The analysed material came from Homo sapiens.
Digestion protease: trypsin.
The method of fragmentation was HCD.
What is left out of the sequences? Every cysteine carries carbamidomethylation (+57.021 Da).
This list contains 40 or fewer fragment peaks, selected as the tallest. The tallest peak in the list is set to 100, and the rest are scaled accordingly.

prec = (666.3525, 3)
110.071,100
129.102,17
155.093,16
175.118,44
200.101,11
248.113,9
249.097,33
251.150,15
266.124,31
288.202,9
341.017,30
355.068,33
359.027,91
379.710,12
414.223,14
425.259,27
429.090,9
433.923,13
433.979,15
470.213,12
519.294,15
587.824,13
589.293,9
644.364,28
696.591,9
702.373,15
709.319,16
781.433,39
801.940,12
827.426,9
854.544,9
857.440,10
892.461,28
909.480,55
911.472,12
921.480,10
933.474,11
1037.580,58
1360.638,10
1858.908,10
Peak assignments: {"175.12": "y1", "425.26": "y3", "781.43": "y6", "909.48": "y7", "1037.58": "y8", "519.29": "y8²⁺", "587.82": "y9²⁺", "644.36": "y10²⁺", "801.94": "y13²⁺", "266.12": "b2", "709.32": "b6", "911.47": "b15²⁺", "892.46": "y7-NH3", "921.48": "y15-NH3²⁺", "248.11": "b2-H2O", "249.10": "b2-NH3", "251.15": "LH internal", "110.07": "imm H"}
Proposed peptide: HQQLSDLHKQNLEIHR at M+1
Chance of being right: 90%
Modified residues: none; Molecular formula: C85H138N30O26; Theoretical neutral mass: 1995.0399 Da; Bonds covered: 9 of 15; Source protein: RNA-binding protein 6 (RBM6, P78332); Residues: 973-988; Organism: Homo sapiens